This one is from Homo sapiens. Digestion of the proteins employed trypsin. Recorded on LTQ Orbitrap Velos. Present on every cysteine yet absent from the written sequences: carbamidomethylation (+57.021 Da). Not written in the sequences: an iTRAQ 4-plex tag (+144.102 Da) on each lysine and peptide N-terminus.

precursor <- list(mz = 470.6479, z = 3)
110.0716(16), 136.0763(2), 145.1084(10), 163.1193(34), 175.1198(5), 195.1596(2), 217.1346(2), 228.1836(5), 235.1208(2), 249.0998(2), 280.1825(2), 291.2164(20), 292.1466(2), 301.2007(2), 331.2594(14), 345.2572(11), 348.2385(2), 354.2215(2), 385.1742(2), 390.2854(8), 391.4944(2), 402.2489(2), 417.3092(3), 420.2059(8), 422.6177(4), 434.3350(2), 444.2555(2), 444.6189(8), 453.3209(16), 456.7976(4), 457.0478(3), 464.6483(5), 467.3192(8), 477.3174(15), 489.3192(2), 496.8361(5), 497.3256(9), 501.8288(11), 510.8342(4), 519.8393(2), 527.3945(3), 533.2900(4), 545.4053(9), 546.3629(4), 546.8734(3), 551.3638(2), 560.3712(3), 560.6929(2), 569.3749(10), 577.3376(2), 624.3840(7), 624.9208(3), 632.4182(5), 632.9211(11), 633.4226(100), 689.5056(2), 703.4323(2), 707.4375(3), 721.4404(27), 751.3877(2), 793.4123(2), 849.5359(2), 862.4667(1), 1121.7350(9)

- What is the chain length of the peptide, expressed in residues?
  The peptide has 7 residues.

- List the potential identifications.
  KKPFSVK, probability 99%

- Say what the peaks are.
  m/z 145.1084: cleaved tag
m/z 291.2164: y1
m/z 345.2572: b2²⁺
m/z 390.2854: y2
m/z 417.3092: b1
m/z 464.6483: parent-H2O³⁺
m/z 467.3192: b4²⁺
m/z 477.3174: y3
m/z 497.3256: y6²⁺
m/z 501.8288: b5-H2O²⁺
m/z 510.8342: b5²⁺
m/z 551.3638: b6-H2O²⁺
m/z 560.3712: b6²⁺
m/z 624.3840: y4
m/z 689.5056: b2
m/z 703.4323: y5-H2O
m/z 721.4404: y5

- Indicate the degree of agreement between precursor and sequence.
  The calculated m/z comes out at 470.6491, for an error of -2.4 ppm.

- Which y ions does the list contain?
  y1, y2, y3, y4, y5 and y6.